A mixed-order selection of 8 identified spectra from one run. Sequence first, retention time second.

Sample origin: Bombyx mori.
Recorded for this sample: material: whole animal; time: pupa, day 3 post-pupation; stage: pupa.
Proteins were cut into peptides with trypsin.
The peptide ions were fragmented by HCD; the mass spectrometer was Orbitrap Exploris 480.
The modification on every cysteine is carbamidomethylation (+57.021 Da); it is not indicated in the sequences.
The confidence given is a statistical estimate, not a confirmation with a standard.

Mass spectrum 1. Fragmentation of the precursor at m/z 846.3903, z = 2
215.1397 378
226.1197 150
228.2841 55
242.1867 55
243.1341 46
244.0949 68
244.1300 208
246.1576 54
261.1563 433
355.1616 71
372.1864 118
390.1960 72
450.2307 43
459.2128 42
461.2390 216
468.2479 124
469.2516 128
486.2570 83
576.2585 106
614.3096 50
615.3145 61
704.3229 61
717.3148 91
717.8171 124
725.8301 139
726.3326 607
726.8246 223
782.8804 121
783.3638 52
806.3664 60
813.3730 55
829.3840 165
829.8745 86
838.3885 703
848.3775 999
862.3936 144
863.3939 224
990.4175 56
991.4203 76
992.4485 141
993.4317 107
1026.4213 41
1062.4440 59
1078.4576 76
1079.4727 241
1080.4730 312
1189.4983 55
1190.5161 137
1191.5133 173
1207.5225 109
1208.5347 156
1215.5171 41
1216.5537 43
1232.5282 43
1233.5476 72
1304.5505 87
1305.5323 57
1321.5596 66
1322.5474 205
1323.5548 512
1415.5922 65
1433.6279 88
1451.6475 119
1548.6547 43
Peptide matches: {"EIKDQSEGTQDAENK": "confident"}
Fragment assignments: {"215.1397": "a2", "243.1341": "b2", "244.1300": "y2-NH3", "261.1563": "y2", "372.1864": "y3-H2O", "390.1960": "y3", "461.2390": "y4", "468.2479": "b4-H2O", "486.2570": "b4", "576.2585": "y5", "614.3096": "b5", "704.3229": "y6", "813.3730": "b7-NH3", "862.3936": "y8", "991.4203": "y9", "1078.4576": "y10", "1189.4983": "y11-NH3", "1321.5596": "y12"}
Eluted at 20.2 min

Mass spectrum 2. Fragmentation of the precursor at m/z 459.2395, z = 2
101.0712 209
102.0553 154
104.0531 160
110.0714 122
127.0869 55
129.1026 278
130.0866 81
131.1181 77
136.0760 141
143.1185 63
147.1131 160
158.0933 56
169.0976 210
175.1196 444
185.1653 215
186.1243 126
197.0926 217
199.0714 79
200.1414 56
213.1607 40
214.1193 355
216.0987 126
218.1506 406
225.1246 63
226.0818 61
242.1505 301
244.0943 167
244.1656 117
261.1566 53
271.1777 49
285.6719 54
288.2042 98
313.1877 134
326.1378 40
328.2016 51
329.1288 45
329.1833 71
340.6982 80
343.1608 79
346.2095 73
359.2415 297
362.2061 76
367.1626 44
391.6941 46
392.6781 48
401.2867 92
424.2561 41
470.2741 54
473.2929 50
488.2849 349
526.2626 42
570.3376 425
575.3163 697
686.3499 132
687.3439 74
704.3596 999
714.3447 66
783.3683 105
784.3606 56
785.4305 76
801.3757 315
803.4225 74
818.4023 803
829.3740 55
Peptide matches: {"VNESEAIR": "confident"}
Fragment assignments: {"102.0553": "imm E", "158.0933": "y1-NH3", "175.1196": "y1", "186.1243": "a2", "197.0926": "b2-NH3", "214.1193": "b2", "216.0987": "int(NE-CO)", "226.0818": "int(NE-H2O)", "244.0943": "int(NE)", "271.1777": "y2-NH3", "288.2042": "y2", "326.1378": "b3-NH3", "343.1608": "b3", "359.2415": "y3", "470.2741": "y4-H2O", "488.2849": "y4", "575.3163": "y5", "686.3499": "y6-H2O", "704.3596": "y6", "801.3757": "y7-NH3", "818.4023": "y7"}
Eluted at 29.5 min

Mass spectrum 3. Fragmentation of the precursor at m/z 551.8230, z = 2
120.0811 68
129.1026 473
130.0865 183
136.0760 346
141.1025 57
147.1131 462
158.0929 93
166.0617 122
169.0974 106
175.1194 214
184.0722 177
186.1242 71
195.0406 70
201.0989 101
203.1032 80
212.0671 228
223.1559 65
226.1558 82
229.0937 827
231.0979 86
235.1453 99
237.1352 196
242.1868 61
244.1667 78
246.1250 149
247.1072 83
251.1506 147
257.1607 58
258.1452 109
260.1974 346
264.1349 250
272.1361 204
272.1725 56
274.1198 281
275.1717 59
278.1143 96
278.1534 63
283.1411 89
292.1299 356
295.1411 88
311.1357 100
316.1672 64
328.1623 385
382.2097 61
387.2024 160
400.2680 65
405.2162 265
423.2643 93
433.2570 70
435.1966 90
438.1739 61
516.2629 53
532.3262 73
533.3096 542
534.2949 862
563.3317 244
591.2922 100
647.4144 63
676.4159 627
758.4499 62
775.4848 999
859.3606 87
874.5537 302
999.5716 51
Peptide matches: {"NNVVLYRPK": "confident"}
Fragment assignments: {"129.1026": "y1-H2O", "130.0865": "y1-NH3", "136.0760": "imm Y", "147.1131": "y1", "201.0989": "a2", "212.0671": "b2-NH3", "226.1558": "y2-H2O", "229.0937": "b2", "244.1667": "y2", "311.1357": "b3-NH3", "328.1623": "b3", "400.2680": "y3", "433.2570": "int(LYR)", "532.3262": "int(VLYR)", "563.3317": "y4", "676.4159": "y5", "775.4848": "y6", "874.5537": "y7"}
Eluted at 41.7 min

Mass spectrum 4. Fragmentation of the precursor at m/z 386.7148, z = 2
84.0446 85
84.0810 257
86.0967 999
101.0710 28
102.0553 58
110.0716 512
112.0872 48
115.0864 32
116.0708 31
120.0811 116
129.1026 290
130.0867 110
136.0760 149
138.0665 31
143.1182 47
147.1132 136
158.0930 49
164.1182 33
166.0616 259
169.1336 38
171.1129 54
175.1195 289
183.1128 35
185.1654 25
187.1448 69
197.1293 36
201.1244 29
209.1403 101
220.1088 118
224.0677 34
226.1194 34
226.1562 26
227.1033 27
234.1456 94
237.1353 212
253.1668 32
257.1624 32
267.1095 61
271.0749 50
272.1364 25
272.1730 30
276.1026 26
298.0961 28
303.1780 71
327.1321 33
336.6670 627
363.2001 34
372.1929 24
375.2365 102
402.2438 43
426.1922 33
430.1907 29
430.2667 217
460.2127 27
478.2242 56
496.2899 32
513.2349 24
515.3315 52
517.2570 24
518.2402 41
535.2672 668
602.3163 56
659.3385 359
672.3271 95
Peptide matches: {"LGGDPVSK": "confident"}
Fragment assignments: {"84.0810": "imm K-NH3", "86.0967": "imm L/I", "129.1026": "y1-H2O", "130.0867": "y1-NH3", "143.1182": "a2", "147.1132": "y1", "171.1129": "b2", "234.1456": "y2", "327.1321": "int(GGDP)", "430.2667": "y4", "602.3163": "y6", "659.3385": "y7"}
Eluted at 29.5 min

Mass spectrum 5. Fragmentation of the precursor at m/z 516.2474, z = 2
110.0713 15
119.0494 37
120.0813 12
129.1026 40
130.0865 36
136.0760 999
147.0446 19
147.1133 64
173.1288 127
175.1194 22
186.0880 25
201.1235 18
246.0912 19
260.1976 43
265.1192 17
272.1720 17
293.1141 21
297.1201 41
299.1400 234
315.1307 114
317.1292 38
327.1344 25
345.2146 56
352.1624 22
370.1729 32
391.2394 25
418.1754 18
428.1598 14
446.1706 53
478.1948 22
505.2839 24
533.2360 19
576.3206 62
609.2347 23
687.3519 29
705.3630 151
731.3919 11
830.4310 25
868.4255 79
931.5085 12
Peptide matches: {"YYEANMIK": "confident"}
Fragment assignments: {"129.1026": "y1-H2O", "130.0865": "y1-NH3", "136.0760": "imm Y", "147.1133": "y1", "186.0880": "int(AN)", "246.0912": "int(NM)", "260.1976": "y2", "265.1192": "int(YE-CO)", "293.1141": "int(YE)", "297.1201": "int(EAN-H2O)", "299.1400": "a2", "315.1307": "int(EAN)", "317.1292": "int(ANM)", "327.1344": "b2", "391.2394": "y3", "446.1706": "int(EANM)", "478.1948": "int(YEAN)", "505.2839": "y4", "576.3206": "y5", "687.3519": "y6-H2O", "705.3630": "y6", "868.4255": "y7"}
Eluted at 50.0 min

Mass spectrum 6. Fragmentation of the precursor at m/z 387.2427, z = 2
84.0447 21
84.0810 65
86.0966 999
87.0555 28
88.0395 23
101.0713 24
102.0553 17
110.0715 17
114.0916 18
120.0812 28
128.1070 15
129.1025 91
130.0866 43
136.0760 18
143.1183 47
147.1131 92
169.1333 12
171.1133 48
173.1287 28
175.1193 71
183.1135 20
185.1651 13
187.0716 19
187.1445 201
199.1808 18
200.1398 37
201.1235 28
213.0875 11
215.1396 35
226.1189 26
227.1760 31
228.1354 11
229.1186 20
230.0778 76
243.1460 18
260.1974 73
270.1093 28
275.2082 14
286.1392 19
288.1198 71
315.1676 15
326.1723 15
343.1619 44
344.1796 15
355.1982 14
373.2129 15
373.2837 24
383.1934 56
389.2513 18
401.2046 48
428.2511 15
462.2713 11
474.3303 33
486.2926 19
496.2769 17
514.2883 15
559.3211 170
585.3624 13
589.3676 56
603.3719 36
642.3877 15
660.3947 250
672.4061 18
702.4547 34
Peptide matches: {"LGETLLK": "confident"}
Fragment assignments: {"84.0447": "imm E-H2O", "84.0810": "imm K-NH3", "86.0966": "imm L/I", "102.0553": "imm E", "129.1025": "y1-H2O", "130.0866": "y1-NH3", "143.1183": "a2", "147.1131": "y1", "171.1133": "b2", "187.0716": "int(GE)", "187.1445": "int(TL-CO)", "199.1808": "int(LL-CO)", "215.1396": "int(TL)", "227.1760": "int(LL)", "260.1974": "y2", "270.1093": "int(GET-H2O)", "288.1198": "int(GET)", "326.1723": "int(ETL-H2O)", "344.1796": "int(ETL)", "373.2837": "y3", "383.1934": "b4-H2O", "401.2046": "b4", "474.3303": "y4", "486.2926": "a5", "496.2769": "b5-H2O", "514.2883": "b5", "585.3624": "y5-H2O", "603.3719": "y5", "642.3877": "y6-H2O", "660.3947": "y6"}
Probably mixed in: LDNIISLNKK/3 at m/z 386.57, with b2 229.1186, y2 275.2082, b3 343.1619, y3 389.2513, y5 589.3676, y6 702.4547
Eluted at 56.0 min

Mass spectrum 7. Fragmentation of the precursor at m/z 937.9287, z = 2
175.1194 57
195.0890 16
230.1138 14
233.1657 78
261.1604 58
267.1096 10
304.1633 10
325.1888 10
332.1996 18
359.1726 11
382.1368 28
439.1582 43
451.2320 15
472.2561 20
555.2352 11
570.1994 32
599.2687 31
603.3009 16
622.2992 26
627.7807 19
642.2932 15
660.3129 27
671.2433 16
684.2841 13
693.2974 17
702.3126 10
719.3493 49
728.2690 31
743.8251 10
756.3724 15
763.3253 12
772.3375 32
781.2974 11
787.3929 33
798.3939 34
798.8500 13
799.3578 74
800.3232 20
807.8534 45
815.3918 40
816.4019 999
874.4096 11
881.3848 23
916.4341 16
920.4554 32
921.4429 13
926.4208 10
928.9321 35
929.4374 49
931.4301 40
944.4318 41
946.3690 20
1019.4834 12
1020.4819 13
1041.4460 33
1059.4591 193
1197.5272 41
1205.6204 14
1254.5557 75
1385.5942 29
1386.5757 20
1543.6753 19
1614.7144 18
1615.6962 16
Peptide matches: {"LFAGTMGHEDPPGNFER": "confident"}
Fragment assignments: {"175.1194": "y1", "195.0890": "int(GH)", "230.1138": "int(AGT)", "233.1657": "a2", "261.1604": "b2", "267.1096": "int(HE)", "304.1633": "y2", "332.1996": "b3", "382.1368": "int(HED)", "439.1582": "int(GHED)", "451.2320": "y3", "472.2561": "b5-H2O", "599.2687": "y10++", "603.3009": "b6-H2O", "622.2992": "y5", "627.7807": "y11++", "642.2932": "int(PPGNFE)", "660.3129": "b7-H2O", "693.2974": "y12++", "719.3493": "y6", "743.8251": "y13++", "763.3253": "y14-H2O++", "772.3375": "y14++", "787.3929": "a8", "798.3939": "y7-H2O", "798.8500": "y15-H2O++", "807.8534": "y15++", "815.3918": "b8", "816.4019": "y7", "881.3848": "y16++", "916.4341": "a9", "926.4208": "b9-H2O", "928.9321": "p-H2O++", "929.4374": "p-H2O++ 13C", "931.4301": "y8", "944.4318": "b9", "1041.4460": "b10-H2O", "1059.4591": "b10", "1197.5272": "y10", "1254.5557": "y11", "1385.5942": "y12", "1543.6753": "y14", "1614.7144": "y15"}
Eluted at 66.3 min

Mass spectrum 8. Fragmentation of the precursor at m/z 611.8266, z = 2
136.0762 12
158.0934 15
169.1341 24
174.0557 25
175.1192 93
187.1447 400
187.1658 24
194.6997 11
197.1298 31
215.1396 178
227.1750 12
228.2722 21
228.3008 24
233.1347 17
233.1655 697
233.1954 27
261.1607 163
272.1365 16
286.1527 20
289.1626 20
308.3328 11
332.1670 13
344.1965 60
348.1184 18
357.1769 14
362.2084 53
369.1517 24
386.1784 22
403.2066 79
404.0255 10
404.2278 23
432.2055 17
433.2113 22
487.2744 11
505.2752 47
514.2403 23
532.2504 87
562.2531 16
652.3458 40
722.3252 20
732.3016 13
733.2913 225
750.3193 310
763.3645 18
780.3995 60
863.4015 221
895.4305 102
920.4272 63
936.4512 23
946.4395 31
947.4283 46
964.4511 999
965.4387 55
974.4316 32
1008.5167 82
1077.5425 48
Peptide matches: {"TLLDQFTTQR": "confident"}
Fragment assignments: {"158.0934": "y1-NH3", "175.1192": "y1", "187.1447": "a2", "197.1298": "b2-H2O", "215.1396": "b2", "286.1527": "y2-NH3", "357.1769": "int(LDQ)", "404.2278": "y3", "505.2752": "y4", "652.3458": "y5", "780.3995": "y6", "895.4305": "y7", "1008.5167": "y8"}
Eluted at 80.7 min